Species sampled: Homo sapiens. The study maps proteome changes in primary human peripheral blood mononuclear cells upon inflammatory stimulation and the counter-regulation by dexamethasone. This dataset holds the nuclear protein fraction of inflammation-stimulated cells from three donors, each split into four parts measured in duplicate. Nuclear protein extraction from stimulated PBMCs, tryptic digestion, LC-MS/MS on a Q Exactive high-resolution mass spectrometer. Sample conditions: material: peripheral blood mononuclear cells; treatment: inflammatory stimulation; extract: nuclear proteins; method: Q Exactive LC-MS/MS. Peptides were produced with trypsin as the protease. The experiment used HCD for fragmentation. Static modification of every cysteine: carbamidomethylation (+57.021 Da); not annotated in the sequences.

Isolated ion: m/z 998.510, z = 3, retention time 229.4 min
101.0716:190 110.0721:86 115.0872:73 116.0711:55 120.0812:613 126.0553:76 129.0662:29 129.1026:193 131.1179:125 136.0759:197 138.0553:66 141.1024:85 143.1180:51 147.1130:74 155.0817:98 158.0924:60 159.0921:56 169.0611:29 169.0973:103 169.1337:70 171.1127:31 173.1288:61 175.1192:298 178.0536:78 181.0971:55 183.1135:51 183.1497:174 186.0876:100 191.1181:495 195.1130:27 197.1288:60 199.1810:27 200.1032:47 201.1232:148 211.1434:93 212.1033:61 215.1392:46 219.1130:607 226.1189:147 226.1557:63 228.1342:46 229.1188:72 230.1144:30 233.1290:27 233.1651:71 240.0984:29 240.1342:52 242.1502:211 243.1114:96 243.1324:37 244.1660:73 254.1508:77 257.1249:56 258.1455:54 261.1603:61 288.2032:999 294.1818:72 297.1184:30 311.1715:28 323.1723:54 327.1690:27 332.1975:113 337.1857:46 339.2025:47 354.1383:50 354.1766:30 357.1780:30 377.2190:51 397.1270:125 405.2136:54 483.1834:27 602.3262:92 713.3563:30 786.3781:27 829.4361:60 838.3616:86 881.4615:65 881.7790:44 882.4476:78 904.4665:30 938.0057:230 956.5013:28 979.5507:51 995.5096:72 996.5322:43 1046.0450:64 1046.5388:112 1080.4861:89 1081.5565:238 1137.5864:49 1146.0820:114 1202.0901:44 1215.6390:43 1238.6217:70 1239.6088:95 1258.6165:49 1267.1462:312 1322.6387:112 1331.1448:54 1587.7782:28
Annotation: 175.12 y1, 288.20 y2, 881.46 y15^2, 938.01 y16^2, 995.51 y17^2, 1046.05 y18^2, 1081.56 y19^2, 1146.08 y20^2, 1238.62 y22^2, 219.11 b2, 332.20 b3, 158.09 y1-NH3, 1258.62 y23-NH3^2, 1322.64 y24-NH3^2, 191.12 a2, 186.09 internal-QG, 201.12 internal-DI-CO, 215.14 internal-LE-CO, 229.12 internal-DI, 233.17 internal-FL-CO, 242.15 internal-LQ, 243.11 internal-QGG, 243.13 internal-LE, 261.16 internal-FL, 101.07 immonium Q, 120.08 immonium F, 1046.54 y18^2 isotope
Ranking: {"AFLQGGQEATDIALLLRDLETSCSDIR isolated at M+1": "good, 90%"}
Theoretical neutral mass: 2991.4972 Da
Share of listed intensity explained: 52%
Bonds covered: 11 of 26
Protein: Dynactin subunit 1 (DCTN1, Q14203)
Species: Homo sapiens
Precursor neutral mass: 2992.508 Da (M+1 peak)
Residues the ladder does not order: A1-F2, Q4-G5, G6-Q7, A13-D25